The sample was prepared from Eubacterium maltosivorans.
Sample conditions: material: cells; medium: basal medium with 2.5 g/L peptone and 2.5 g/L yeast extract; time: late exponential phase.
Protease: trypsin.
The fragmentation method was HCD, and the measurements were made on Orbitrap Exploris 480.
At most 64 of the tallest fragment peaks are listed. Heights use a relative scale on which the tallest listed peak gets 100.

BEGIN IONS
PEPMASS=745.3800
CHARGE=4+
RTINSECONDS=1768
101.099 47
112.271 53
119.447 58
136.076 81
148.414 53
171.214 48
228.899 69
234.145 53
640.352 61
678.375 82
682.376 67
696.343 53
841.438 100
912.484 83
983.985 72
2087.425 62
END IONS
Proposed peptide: VAGEHIAGRVPYIAGTGSNDTAYSIMLSK 60%
Measured neutral mass: 2977.491 Da
Fragment matches: 841.44 y7 | 912.48 y8 | 678.38 y6 | 136.08 imm Y | 682.38 b13++ | 234.15 y2